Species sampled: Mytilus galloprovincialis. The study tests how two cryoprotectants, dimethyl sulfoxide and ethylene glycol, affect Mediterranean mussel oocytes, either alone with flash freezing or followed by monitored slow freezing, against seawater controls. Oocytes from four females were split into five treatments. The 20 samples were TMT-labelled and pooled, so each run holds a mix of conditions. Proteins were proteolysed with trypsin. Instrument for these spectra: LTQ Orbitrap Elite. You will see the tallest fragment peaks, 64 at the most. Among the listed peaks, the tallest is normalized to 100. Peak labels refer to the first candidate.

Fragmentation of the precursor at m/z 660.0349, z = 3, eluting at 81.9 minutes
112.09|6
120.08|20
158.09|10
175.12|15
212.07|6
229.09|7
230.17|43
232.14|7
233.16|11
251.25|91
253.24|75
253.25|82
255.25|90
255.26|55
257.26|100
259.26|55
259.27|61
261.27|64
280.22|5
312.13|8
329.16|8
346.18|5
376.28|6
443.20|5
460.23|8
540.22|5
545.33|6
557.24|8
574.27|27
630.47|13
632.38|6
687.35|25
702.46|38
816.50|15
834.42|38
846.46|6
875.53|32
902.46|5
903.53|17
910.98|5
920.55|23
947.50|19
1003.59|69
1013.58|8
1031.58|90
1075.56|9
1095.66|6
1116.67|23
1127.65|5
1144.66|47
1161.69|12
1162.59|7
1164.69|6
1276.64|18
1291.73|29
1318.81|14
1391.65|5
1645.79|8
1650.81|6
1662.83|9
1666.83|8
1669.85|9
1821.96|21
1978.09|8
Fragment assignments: 1031.58 -> b5+ | 1003.59 -> a5+ | 230.17 -> intact tag | 702.46 -> b2+ | 834.42 -> y7+ | 875.53 -> a4+ | 1291.73 -> b7+ | 574.27 -> y5+ | 687.35 -> y6+ | 120.08 -> immonium F | 947.50 -> y8+ | 1276.64 -> y11+ | 903.53 -> b4+ | 175.12 -> y1+ | 816.50 -> b3+ | 158.09 -> y1-NH3+ | 1075.56 -> y9+ | 1978.09 -> p+ | 1013.58 -> b5-H2O+ | 557.24 -> y5-NH3+ | 460.23 -> y4+ | 329.16 -> y3-NH3+ | 1162.59 -> y10+ | 232.14 -> y2+ | 112.09 -> immonium R-NH3 | 1127.65 -> b6-NH3+ | 346.18 -> y3+ | 443.20 -> y4-NH3+
Possible sequences:
1. [TMT6plex]-K[TMT6plex]DNSQLFINNNGR (confident)
Modified residues: a TMT 6/10/11-plex tag on the N-terminus and a TMT 6/10/11-plex tag on K1; Molecular formula: C79[13C]8H142N24[15N]2O26; Calculated monoisotopic mass: 1977.0798 Da; Precursor error: +1.6 ppm; Cleavages seen: 11 of 12; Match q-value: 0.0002; Species: Mytilus galloprovincialis; Measured neutral mass: 1977.083 Da; Residues whose order the peaks leave open: K1-D2